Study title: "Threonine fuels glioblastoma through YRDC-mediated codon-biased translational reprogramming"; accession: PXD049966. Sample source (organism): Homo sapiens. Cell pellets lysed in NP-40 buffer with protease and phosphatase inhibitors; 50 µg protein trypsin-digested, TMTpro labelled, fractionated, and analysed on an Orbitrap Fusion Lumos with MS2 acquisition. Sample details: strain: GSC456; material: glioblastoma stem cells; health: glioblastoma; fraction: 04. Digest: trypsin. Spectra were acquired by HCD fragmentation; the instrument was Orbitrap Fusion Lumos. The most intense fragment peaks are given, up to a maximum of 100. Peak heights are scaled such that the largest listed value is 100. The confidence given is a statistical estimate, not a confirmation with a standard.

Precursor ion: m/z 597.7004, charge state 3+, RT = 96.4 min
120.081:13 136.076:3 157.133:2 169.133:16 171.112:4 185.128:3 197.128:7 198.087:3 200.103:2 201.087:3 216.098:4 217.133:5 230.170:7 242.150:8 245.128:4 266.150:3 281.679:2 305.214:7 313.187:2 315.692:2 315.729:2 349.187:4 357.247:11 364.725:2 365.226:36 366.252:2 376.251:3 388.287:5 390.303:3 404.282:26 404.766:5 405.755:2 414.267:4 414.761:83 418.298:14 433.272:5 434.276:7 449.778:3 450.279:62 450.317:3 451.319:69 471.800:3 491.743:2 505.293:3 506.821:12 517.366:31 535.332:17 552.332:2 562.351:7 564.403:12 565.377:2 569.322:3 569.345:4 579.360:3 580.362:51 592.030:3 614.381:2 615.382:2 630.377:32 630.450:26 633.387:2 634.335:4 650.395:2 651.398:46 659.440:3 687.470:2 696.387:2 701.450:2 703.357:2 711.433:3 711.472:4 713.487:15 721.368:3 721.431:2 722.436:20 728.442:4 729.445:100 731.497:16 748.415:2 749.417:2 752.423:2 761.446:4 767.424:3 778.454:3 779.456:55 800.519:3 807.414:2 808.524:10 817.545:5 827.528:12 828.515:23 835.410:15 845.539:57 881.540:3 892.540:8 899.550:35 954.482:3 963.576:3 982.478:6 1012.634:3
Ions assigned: 729.445 (b4), 451.319 (y1), 779.456 (y5), 580.362 (y2), 651.398 (y3), 899.550 (b6), 630.377 (b3), 404.282 (b1), 828.515 (b5), 722.436 (y4), 892.540 (y6), 242.150 (int. ALG), 562.351 (y2-H2O), 305.214 (cleaved tag), 171.112 (int. VA), 761.446 (y5-H2O), 963.576 (y7), 185.128 (int. AL), 1012.634 (b7), 592.030 (precursor-NH3^3), 881.540 (b6-H2O), 711.433 (b4-H2O), 201.087 (int. AE), 800.519 (a5), 701.450 (a4), 281.679 (y2-H2O^2), 200.103 (int. GAA), 633.387 (y3-H2O), 157.133 (int. AL-CO), 313.187 (int. ALGA)
Sequence: (+304.21)-VPEVVALGAAEK(+304.21) - 0.99
Modifications: a TMTpro tag on the N-terminus and a TMTpro tag on K12 | Chemical formula: C69[13C]14H141N15[15N]4O23 | Theoretical neutral mass: 1790.0799 Da | Precursor error: -0.3 ppm | Matched intensity: 46% | Bond coverage: 10 of 11 | Protein: TNFAIP3-interacting protein 1 (TNIP1, Q15025) | Protein positions: 290-301 | Organism: Homo sapiens | Precursor neutral mass: 1790.079 Da